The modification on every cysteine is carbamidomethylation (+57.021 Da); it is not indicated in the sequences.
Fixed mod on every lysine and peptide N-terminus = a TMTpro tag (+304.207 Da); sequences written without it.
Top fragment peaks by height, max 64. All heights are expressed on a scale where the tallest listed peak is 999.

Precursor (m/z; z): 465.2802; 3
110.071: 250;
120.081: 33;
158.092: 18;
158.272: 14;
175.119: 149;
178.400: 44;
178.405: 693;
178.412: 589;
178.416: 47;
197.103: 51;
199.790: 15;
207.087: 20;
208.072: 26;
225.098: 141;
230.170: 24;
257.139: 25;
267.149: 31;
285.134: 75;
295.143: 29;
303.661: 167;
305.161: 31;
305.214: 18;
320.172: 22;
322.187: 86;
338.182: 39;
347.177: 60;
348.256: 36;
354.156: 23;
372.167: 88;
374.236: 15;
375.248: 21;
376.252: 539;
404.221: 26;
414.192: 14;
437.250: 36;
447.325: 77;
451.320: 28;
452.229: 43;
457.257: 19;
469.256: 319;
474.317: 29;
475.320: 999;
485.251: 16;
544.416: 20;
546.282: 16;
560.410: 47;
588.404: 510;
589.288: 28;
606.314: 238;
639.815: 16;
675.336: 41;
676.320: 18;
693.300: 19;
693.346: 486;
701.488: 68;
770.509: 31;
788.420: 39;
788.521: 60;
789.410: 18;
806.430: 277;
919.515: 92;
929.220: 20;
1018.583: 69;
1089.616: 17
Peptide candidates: {"AVILSHFFR": "99%"}
Calculated mass: 1392.8202 Da; Explained intensity: 76%; Protein: STE20-related kinase adapter protein beta (STRADB, Q9C0K7); Position in protein: 107-115
Assigned peaks: y1 175.119, y2 322.187, y3 469.256, y4 606.314, y4++ 303.661, y5 693.346, y5++ 347.177, y6 806.430, y7 919.515, y8 1018.583, b1 376.252, b2 475.320, b3 588.404, b4 701.488, b5 788.521, y1-NH3 158.092, y2-NH3 305.161, y3-NH3 452.229, y4-NH3 589.288, y5-H2O 675.336, y5-NH3 676.320, y6-H2O 788.420, y6-NH3 789.410, b5-H2O 770.509, a1 348.256, a2 447.325, a3 560.410, int(SH-CO) 197.103, int(SH-H2O) 207.087, int(SH) 225.098, int(HF-CO) 257.139, int(FF-CO) 267.149, int(HF) 285.134, int(FF) 295.143, int(LSH-H2O) 320.172, int(LSH) 338.182, int(SHF-H2O) 354.156, int(SHF) 372.167, int(LSHF) 485.251, Imm-H 110.071, Imm-F 120.081, intact tag 305.214

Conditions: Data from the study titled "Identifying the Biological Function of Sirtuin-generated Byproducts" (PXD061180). This one is from Homo sapiens. Recorded for this sample: strain: HCT116; material: cell lysate; extract: soluble fraction after 48-58 °C heat gradient; multiplexed treatments: water control, O-acetyl-ADP-ribose, ADP-ribose, nicotinamide, NAD, AMP (1 mM each). Protease used: trypsin. Mass spectrometer Orbitrap Fusion Lumos, fragmentation HCD.